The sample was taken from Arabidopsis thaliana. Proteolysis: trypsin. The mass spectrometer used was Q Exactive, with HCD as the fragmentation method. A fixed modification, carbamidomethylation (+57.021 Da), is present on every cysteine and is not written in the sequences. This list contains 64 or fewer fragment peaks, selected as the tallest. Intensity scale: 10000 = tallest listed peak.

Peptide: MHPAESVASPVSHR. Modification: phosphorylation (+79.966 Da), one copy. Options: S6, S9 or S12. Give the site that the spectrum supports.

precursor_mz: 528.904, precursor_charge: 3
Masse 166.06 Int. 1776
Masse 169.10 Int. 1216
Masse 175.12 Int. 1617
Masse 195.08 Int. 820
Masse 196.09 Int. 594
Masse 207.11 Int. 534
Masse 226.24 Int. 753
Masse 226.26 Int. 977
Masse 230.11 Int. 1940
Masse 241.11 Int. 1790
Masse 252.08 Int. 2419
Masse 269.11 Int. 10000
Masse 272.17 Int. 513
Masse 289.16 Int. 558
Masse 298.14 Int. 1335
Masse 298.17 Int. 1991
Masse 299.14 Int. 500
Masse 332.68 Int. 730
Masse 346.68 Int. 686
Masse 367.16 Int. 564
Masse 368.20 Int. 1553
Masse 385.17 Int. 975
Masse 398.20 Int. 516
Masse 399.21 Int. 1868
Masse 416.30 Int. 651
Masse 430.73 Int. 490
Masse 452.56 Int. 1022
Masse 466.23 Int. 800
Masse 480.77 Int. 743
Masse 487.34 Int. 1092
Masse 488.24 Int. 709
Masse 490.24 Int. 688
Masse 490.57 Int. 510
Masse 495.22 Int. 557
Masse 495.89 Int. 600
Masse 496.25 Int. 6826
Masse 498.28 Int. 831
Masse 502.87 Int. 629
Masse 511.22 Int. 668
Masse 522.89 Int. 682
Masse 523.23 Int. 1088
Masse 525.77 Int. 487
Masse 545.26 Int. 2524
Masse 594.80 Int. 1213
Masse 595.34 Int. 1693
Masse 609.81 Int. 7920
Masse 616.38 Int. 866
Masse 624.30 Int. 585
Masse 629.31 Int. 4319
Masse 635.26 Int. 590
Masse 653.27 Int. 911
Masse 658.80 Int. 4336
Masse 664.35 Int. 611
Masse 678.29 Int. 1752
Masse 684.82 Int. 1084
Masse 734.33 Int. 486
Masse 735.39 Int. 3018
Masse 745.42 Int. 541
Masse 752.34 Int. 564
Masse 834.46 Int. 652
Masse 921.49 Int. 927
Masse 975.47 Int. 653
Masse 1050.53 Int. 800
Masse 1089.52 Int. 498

It is S9, and not S6, that fits b6 at 653.27 and b7 at 752.34. The observation of y5^2 at 298.17, y3 at 399.21 and y4 at 498.28 is consistent with S9 and inconsistent with S12. The residue carrying it is S9: MHPAESVAS(ph)PVSHR.

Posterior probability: 0.99
Ion assignments:
- b2, 269.11
- y12-H3PO4^2, 609.81
- prec-H3PO4^3, 496.25
- y12^2, 658.80
- y7-H3PO4, 735.39
- y5^2, 298.17
- y3, 399.21
- a2, 241.11
- y1, 175.12
- y7-H3PO4^2, 368.20
- PAE internal, 298.14
- PA internal, 169.10
- prec-NH3^3, 523.23
- PAES internal, 385.17
- y9-H3PO4, 921.49
- b6, 653.27
- y4, 498.28
- y10-H3PO4, 1050.53
- y6-H3PO4^2, 332.68
- y8-H3PO4, 834.46
- y6-H3PO4, 664.35
- b6-H2O, 635.26
- b7, 752.34
- y5-H2O^2, 289.16
- y10-H3PO4^2, 525.77
- b7-H2O, 734.33